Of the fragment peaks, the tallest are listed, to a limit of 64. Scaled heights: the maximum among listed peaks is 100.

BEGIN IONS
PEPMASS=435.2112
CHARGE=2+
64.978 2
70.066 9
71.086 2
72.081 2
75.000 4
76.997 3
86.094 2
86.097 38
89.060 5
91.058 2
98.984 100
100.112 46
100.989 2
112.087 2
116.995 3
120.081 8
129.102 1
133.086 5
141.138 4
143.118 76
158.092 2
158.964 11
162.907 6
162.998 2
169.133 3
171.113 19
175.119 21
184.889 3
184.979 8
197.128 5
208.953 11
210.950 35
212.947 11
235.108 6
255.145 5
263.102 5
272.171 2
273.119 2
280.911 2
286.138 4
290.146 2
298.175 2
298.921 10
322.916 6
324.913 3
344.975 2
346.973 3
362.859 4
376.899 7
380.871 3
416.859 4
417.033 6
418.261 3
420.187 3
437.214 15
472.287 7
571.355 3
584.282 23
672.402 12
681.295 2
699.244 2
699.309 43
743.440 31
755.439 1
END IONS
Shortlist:
#1 GLDFFDR 0.99
Modified residues: none
Elemental formula: C40H56N10O12
Theoretical neutral mass: 868.4079 Da
Precursor mass error: -0.1 ppm
Explained intensity: 38%
Bonds covered: 5 of 6
Species: Nitrososphaera viennensis
Measured neutral mass: 868.408 Da
Peptide ends: one end was not made by the enzyme
Order taken from the database: G1-L2
What each peak is: 175.119 [y1+]; 290.146 [y2+]; 437.214 [y3+]; 584.282 [y4+]; 699.309 [y5+]; 171.113 [b2+]; 286.138 [b3+]; 158.092 [y1-NH3+]; 273.119 [y2-NH3+]; 420.187 [y3-NH3+]; 681.295 [y5-H2O+]; 143.118 [a2+]; 86.097 [imm. L/I]; 112.087 [imm. R-NH3]; 120.081 [imm. F]

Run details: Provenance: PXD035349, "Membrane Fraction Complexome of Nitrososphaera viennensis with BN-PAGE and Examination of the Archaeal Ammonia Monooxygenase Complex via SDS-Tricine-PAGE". organism=Nitrososphaera viennensis EN76. Sample conditions: strain: EN76; material: membrane fraction; medium: freshwater medium with ammonium chloride and pyruvate; setting: continuous bioreactor culture; extract: n-dodecyl-beta-D-maltoside solubilised membrane proteins, gel bands. Protein digestion was performed with trypsin. The instrument was Q Exactive HF. These are deconvoluted peaks, so an ion of higher charge, the precursor included, can appear at its 1+ m/z.